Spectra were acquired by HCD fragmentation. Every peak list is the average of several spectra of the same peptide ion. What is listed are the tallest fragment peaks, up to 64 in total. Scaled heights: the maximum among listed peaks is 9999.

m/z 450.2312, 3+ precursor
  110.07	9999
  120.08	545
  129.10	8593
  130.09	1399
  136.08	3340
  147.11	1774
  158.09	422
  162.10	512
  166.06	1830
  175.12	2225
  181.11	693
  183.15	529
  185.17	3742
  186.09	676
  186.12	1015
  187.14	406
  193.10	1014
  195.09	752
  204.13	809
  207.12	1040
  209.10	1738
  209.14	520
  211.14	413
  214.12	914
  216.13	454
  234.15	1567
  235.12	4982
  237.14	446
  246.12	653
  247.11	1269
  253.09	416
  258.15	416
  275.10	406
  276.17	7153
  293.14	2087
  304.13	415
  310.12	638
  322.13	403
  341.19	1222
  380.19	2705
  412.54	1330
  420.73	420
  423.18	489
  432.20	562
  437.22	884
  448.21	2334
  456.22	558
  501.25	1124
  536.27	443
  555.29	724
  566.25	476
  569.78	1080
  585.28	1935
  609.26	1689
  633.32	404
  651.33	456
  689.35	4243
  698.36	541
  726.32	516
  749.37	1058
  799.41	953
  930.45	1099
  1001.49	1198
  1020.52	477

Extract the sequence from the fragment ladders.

The neutral mass is 1347.672 Da for the 3+ precursor at m/z 450.2312.

y ladder as read from the C-terminus, with water plus a proton (19.018) as the base:
y1 175.12: +156.10 = R
y2 276.17: +101.05 = T
y4 448.21: +172.04 = a gap that fits D + G (order open)
y5 585.28: +137.07 = H
y6 698.36: +113.08 = L/I
y7 799.41: +101.05 = T
y8 930.45: +131.04 = M
y9 1001.49: +71.04 = A
Going from the last y ion to the whole peptide (MH+): 347.19 = a stretch of undetermined residues

b-ion series, N-terminus onward, starting at 1.007 (a proton):
b2 211.14: +210.13 = a gap that fits L/I + P (order open)
b? 651.33: +440.19 = a stretch of undetermined residues

b 211.14 plus y 1001.49 differs from the neutral mass plus two protons by 137.06 = H

These singly charged ions give only part of the sequence: [210.13]HAMTLH[172.04]TR. L = Leu or Ile.

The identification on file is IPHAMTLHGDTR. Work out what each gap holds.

IP weighs 210.137, for the gap of 210.13.
GD weighs 172.048, for the gap of 172.04.
Peptide mass: 1347.672 Da (calculated).

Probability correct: 0.99
Fragment ions: 175.12: y1+, 276.17: y2+, 448.21: y4+, 585.28: y5+, 293.14: y5++, 698.36: y6+, 799.41: y7+, 930.45: y8+, 1001.49: y9+, 501.25: y9++, 569.78: y10++, 380.19: y10+++, 412.54: y11+++, 211.14: b2+, 651.33: b6+, 158.09: y1-NH3+, 633.32: b6-H2O+, 183.15: a2+, 304.13: int(AMT), 310.12: int(HGD), 110.07: H immonium